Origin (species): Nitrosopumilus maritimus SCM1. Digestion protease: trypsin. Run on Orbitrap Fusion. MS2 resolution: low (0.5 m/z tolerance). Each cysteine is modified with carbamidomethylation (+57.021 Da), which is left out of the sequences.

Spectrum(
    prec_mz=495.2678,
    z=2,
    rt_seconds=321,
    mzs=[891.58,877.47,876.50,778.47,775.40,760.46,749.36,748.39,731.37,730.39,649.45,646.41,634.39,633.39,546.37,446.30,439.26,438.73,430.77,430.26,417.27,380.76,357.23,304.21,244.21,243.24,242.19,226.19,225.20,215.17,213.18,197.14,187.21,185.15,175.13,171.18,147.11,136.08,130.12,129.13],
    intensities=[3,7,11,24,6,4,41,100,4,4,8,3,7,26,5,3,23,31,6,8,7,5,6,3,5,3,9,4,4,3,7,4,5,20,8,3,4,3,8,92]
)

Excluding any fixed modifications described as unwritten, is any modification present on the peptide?
Negative.

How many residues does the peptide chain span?
8 residues long.

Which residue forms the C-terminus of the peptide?
It is arginine (R).

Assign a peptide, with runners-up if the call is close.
{"LKDSEIER": 0.99}

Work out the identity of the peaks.
175.13 is y1, 304.21 is y2, 417.27 is y3, 546.37 is y4, 633.39 is y5, 748.39 is y6, 876.50 is y7, 438.73 is y7^2, 242.19 is b2, 357.23 is b3, 730.39 is y6-H2O, 225.20 is b2-NH3, 634.39 is y5 isotope, 749.36 is y6 isotope, 877.47 is y7 isotope

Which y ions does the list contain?
y1, y2, y3, y4, y5, y6 and y7.